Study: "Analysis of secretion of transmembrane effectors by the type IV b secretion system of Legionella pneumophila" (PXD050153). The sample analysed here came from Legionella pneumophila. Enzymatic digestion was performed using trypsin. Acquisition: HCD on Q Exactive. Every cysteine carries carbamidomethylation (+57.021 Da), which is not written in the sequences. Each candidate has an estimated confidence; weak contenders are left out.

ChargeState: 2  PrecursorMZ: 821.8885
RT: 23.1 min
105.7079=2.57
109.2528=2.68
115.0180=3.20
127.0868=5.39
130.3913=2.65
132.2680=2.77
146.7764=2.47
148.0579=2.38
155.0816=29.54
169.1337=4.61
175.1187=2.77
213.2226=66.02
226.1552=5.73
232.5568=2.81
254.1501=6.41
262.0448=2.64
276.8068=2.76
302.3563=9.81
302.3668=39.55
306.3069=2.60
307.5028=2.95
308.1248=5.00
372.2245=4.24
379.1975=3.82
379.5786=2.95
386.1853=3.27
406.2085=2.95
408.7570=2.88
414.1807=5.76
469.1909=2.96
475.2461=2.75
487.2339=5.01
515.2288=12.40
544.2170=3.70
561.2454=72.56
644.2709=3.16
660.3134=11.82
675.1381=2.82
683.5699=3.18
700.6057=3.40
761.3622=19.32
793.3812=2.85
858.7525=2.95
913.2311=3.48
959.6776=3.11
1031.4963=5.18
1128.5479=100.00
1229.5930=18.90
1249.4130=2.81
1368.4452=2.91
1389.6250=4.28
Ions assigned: {"y1": 175.1187, "y4": 561.2454, "y5": 660.3134, "y6": 761.3622, "y9": 1031.4963, "y10": 1128.5479, "y11": 1229.5930, "y12": 1389.6250, "y14 2+": 793.3812, "b2": 155.0816, "b3": 254.1501, "b4": 414.1807, "b5": 515.2288, "y4-NH3": 544.2170, "a2": 127.0868, "a3": 226.1552, "a4": 386.1853, "a5": 487.2339}
Peptide candidates: {"GPVCTPGNVTVPCER": "confident, 99%"}
PTMs: only the fixed ones | Mass error: +1.3 ppm | Bond coverage: 10 of 14 | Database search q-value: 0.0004 | Precursor neutral mass: 1641.762 Da